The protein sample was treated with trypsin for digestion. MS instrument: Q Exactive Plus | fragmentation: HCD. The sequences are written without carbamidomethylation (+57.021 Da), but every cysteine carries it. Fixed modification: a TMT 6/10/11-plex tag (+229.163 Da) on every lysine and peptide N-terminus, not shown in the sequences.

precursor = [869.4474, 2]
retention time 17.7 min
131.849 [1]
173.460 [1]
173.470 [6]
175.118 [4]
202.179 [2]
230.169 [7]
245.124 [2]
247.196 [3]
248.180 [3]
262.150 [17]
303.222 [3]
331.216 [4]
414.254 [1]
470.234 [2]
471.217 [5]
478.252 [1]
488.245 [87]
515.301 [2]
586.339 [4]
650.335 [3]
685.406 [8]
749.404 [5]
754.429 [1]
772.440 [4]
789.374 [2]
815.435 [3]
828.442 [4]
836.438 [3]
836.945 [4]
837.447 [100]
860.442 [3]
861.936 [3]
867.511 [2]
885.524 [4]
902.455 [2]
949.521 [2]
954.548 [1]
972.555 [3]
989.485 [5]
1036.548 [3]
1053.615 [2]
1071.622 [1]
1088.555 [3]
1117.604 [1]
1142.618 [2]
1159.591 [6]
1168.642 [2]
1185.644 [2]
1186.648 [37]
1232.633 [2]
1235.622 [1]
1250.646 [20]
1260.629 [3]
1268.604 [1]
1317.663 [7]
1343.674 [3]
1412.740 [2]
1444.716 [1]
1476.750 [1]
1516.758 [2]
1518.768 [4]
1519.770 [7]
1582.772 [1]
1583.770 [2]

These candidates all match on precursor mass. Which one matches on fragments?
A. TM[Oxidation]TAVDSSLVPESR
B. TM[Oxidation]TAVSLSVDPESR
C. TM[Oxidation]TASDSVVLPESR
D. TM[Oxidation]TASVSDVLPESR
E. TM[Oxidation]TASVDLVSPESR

B = TM[Oxidation]TAVSLSVDPESR. For the b and y ions, the match counts are 13 for A, 18 for B, 11 for C, 14 for D and 13 for E.

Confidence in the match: 99%
Ions assigned: 175.118 is y1 +R, 262.150 is y2 +S, 488.245 is y4 +PE, 789.374 is y7 +SVD, 902.455 is y8 +L, 989.485 is y9 +S, 1088.555 is y10 +V, 1159.591 is y11 +A, 1260.629 is y12 +T, 331.216 is b1 +T, 478.252 is b2 +M[Oxidation], 650.335 is b4 +TA, 749.404 is b5 +V, 836.438 is b6 +S, 949.521 is b7 +L, 1036.548 is b8 +S, 1250.646 is b10 +VD, 1476.750 is b12 +PE, 245.124 is y2-NH3, 470.234 is y4-H2O, 471.217 is y4-NH3, 1343.674 is y13-CH4SO, 414.254 is b2-CH4SO, 515.301 is b3-CH4SO, 586.339 is b4-CH4SO, 685.406 is b5-CH4SO, 772.440 is b6-CH4SO, 885.524 is b7-CH4SO, 972.555 is b8-CH4SO, 1071.622 is b9-CH4SO, 1117.604 is b9-H2O, 1186.648 is b10-CH4SO, 1232.633 is b10-H2O, 1412.740 is b12-CH4SO, 303.222 is a1, 837.447 is prec-CH4SO^2, 860.442 is prec-H2O^2, 230.169 is tag ion